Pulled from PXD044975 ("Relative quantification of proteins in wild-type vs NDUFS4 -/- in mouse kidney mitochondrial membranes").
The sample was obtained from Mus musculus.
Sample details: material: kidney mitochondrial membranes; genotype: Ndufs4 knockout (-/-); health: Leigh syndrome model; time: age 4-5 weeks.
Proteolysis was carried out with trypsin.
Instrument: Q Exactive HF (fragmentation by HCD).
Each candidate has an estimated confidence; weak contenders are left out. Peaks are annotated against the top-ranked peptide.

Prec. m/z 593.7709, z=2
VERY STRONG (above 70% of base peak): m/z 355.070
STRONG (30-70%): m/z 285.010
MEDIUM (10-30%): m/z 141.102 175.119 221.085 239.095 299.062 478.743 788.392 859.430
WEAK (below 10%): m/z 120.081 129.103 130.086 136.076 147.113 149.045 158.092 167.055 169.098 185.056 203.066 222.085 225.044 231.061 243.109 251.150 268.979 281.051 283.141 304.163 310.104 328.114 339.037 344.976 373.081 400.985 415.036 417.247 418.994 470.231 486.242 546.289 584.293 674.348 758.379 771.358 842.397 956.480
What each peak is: y1-NH3 (158.09); y1 (175.12); a2 (203.07); b2 (231.06); int PAN (283.14); y2 (304.16); b3-H2O (310.10); b3 (328.11); y3 (417.25); y8-NH3²⁺ (470.23); y8²⁺ (478.74); y4 (546.29); y5 (674.35); y6-NH3 (771.36); y6 (788.39); y7-NH3 (842.40); y7 (859.43); y8 (956.48)
Shortlist:
1) DDPANQEIER [confident]
Modifications: none
Calculated monoisotopic mass: 1185.5262 Da
Precursor error: +0.9 ppm
Share of listed intensity explained: 24%
Cleavages seen: 8 of 9
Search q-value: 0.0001
Source protein: Aconitate hydratase, mitochondrial (Aco2, Q99KI0)
Position in protein: 75-84
Observed mass: 1185.527 Da
Peptide ends: one end was not made by the enzyme
Order not shown by the fragments: none